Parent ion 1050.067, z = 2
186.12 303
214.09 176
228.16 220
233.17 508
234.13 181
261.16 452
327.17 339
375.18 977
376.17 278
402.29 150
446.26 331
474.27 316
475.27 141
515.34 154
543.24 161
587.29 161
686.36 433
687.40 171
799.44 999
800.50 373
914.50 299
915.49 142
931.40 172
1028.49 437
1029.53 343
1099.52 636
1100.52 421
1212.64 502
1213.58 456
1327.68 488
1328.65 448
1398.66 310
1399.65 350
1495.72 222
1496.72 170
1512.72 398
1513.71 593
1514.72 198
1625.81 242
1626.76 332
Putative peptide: FINVLNADLANDLGNLLNR [0.99]
Monoisotopic mass: 2098.1171 Da; Taxon: Trichodesmium erythraeum; Measured neutral mass: 2098.119 Da; Residues the ladder does not order: F1-I2, G14-N15, L17-R19
Explained peaks:
402.29	y3
515.34	y4
686.36	y6
799.44	y7
914.50	y8
1028.49	y9
1099.52	y10
1212.64	y11
1327.68	y12
1398.66	y13
1512.72	y14
1625.81	y15
261.16	b2
375.18	b3
474.27	b4
587.29	b5
1495.72	y14-NH3
233.17	a2
446.26	a4
376.17	b3 iso1
687.40	y6 iso1
800.50	y7 iso1
915.49	y8 iso1
1029.53	y9 iso1
1100.52	y10 iso1
1213.58	y11 iso1
1328.65	y12 iso1
1496.72	y14-NH3 iso1

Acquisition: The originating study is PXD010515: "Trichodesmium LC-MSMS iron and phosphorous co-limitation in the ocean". The sample under study is from Trichodesmium erythraeum IMS101. Experimental condition: strain: IMS101. Protein cleavage by trypsin. The instrument was Orbitrap Fusion. Low-resolution MS/MS; allow 0.5 m/z on fragment masses.